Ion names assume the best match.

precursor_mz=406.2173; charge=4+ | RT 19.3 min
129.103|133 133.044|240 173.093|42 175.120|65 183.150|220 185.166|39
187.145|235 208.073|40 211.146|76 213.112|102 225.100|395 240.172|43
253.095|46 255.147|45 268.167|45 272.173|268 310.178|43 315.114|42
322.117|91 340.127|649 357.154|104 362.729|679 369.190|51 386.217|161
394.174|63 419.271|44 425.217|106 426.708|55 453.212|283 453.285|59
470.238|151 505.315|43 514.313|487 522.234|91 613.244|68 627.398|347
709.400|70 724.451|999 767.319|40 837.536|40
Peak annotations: y1 +R 175.120 | y2 +P 272.173 | y3 +N 386.217 | y4 +K 514.313 | y5 +L 627.398 | y6 +P 724.451 | y6++ 362.729 | y7 +I 837.536 | y7++ 419.271 | y9++ +AT 505.315 | b2 +SH 225.100 | b3 +D 340.127 | b4 +I 453.212 | b5 +C(cam) 613.244 | y2-NH3 255.147 | y3-NH3 369.190 | b3-H2O 322.117 | b7-H2O 767.319 | a4 425.217 | internal AT 173.093 | internal IP-CO 183.150 | internal IP 211.146 | internal HD 253.095 | internal PLKN 453.285 | immonium C(cam) 133.044
Interpretation: SHDIC(cam)ATIPLKNPR
Confidence in the match: 99%
Monoisotopic mass: 1620.8406 Da; Bond coverage: 11 of 13; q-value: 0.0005; Species: Kuenenia stuttgartiensis; Neutral mass: 1620.840 Da; Residues the ladder does not order: S1-H2, A6-T7

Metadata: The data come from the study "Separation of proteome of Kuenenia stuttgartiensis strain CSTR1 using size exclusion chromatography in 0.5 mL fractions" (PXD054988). Species of origin: Candidatus Kuenenia stuttgartensis. Sample details: run type: fraction series; strain: CSTR1; material: cell extract; extract: size exclusion fraction F17 (0.5 mL); fraction: F17. Digestion protease: trypsin. The instrument in this experiment was Orbitrap Fusion; ions were fragmented by HCD.